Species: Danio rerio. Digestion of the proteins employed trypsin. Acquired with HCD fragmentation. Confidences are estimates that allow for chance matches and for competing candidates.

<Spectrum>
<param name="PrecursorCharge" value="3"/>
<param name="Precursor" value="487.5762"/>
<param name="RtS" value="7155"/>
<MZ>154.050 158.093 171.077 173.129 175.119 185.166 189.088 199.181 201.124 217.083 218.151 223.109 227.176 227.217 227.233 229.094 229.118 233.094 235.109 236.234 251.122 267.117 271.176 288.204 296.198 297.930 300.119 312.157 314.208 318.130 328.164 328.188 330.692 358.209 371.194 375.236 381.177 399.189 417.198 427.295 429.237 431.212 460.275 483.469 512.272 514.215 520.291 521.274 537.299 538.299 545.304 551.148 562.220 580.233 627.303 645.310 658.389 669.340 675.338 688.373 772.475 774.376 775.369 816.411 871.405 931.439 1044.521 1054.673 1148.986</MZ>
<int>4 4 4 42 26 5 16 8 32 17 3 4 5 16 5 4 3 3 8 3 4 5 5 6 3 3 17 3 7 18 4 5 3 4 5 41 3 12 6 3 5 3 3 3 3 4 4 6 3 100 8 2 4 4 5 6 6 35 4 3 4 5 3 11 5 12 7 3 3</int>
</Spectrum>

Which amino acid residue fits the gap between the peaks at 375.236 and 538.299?
Spacing 163.063 -> tyrosine (Y), residue mass 163.063.

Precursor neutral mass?
Mass (neutral) 1459.707 Da, computed as (m/z − 1.00728) × 3.

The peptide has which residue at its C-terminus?
The residue is arginine (R).

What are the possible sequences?
SETVLDFMYSLR
Estimated confidence: 99%

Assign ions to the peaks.
158.093 = y1-NH3+; 175.119 = y1+; 189.088 = a2+; 217.083 = b2+; 229.118 = internal LD; 271.176 = y2-NH3+; 288.204 = y2+; 300.119 = b3-H2O+; 318.130 = b3+; 328.188 = internal VLD; 358.209 = y3-NH3+; 375.236 = y3+; 399.189 = b4-H2O+; 417.198 = b4+; 429.237 = internal TVLD; 512.272 = b5-H2O+; 520.291 = y4-H2O+; 521.274 = y4-NH3+; 538.299 = y4+; 627.303 = b6-H2O+; 645.310 = b6+; 669.340 = y5+; 774.376 = b7-H2O+; 816.411 = y6+; 931.439 = y7+; 1044.521 = y8+
Further peaks fit a co-eluting peptide: TVLIMELINNVAK (3+, m/z 486.62): 201.124 = b2+; 218.151 = y2+; 314.208 = b3+; 427.295 = b4+; 545.304 = y5+; 658.389 = y6+